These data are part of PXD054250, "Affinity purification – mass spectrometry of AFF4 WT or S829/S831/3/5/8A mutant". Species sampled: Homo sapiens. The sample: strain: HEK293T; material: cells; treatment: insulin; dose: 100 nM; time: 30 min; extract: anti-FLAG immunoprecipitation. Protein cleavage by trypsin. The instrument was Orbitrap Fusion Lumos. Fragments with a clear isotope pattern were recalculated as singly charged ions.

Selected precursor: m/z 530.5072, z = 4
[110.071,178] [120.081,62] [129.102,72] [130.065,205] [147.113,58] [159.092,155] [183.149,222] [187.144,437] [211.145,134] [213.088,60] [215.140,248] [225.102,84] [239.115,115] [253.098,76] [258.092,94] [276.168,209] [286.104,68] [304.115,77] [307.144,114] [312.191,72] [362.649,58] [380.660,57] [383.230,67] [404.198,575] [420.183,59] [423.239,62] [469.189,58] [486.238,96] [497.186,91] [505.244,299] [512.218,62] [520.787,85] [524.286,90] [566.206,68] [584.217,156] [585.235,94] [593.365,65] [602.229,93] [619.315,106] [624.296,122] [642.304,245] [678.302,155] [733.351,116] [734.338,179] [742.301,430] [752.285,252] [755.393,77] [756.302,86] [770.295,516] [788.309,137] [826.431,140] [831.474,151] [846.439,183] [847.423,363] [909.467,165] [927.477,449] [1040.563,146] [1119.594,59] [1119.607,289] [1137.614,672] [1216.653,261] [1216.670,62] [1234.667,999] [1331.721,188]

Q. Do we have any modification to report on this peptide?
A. Yes. Modification list: oxidation on M2 and carbamidomethylation on C17.

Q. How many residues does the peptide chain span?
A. A total of 18 residues.

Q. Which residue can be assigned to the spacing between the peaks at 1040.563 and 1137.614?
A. Gap of 97.051 observed, consistent with residue mass 97.053 for proline (P).

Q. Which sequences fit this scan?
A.
1. EM(ox)THSWPPPLTAIHTPC(cam)K: 0.98

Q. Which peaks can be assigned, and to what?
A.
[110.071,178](immonium H) [120.081,62](?) [129.102,72](y1-H2O) [130.065,205](?) [147.113,58](y1) [159.092,155](immonium W) [183.149,222](PL-CO internal) [187.144,437](LT-CO internal) [211.145,134](PL internal) [213.088,60](b2-CH4SO) [215.140,248](LT internal) [225.102,84](?) [239.115,115](TH internal) [253.098,76](?) [258.092,94](PC(cam) internal) [276.168,209](?) [286.104,68](?) [304.115,77](?) [307.144,114](y2) [312.191,72](PLT internal) [362.649,58](?) [380.660,57](?) [383.230,67](PLTA internal) [404.198,575](y3) [420.183,59](?) [423.239,62](TAIH internal) [469.189,58](?) [486.238,96](?) [497.186,91](b4-H2O) [505.244,299](y4) [512.218,62](?) [520.787,85](y9++) [524.286,90](?) [566.206,68](?) [584.217,156](b5-H2O) [585.235,94](?) [593.365,65](PPLTAI internal) [602.229,93](b5) [619.315,106](?) [624.296,122](y5-H2O) [642.304,245](y5) [678.302,155](?) [733.351,116](?) [734.338,179](?) [742.301,430](?) [752.285,252](?) [755.393,77](y6) [756.302,86](?) [770.295,516](b6-H2O) [788.309,137](b6) [826.431,140](y7) [831.474,151](?) [846.439,183](?) [847.423,363](?) [909.467,165](y8-H2O) [927.477,449](y8) [1040.563,146](y9) [1119.594,59](y10-H2O) [1119.607,289](?) [1137.614,672](y10) [1216.653,261](y11-H2O) [1216.670,62](?) [1234.667,999](y11) [1331.721,188](y12)

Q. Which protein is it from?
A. AF4/FMR2 family member 4 (AFF4, Q9UHB7), residues 322 to 339.